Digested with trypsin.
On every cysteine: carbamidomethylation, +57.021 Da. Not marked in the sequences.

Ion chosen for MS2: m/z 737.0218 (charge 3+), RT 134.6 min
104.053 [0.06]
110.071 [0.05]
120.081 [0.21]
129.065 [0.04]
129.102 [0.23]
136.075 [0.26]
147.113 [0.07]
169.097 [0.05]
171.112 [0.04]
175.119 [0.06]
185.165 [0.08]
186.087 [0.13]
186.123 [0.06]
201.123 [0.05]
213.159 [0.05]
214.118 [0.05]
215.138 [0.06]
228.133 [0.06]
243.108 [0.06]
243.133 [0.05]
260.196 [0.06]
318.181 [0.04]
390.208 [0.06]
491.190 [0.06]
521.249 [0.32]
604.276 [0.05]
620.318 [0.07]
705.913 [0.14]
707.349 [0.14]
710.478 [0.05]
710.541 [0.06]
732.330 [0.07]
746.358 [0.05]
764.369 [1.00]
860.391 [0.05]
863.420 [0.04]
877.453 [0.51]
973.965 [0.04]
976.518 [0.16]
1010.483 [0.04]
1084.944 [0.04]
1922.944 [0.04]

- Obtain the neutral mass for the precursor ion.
  Using (m/z − 1.00728) × 3, the mass is 2208.044 Da.

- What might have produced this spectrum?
  1. MSSGQLQQMGGQVLGAVM[+15.9949]QSR (confidence 99%)

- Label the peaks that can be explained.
  764.369 y7 | 877.453 y8 | 976.518 y9 | 707.349 y6 | 186.087 GQ internal | 185.165 VL-CO internal | 732.330 b7 | 104.053 immonium M | 390.208 y3 | 175.119 y1 | 243.108 GGQ internal | 228.133 QV internal | 491.190 b5 | 860.391 b8 | 746.358 y7-H2O | 604.276 b6 | 213.159 VL internal | 171.112 LG internal | 129.065 GA internal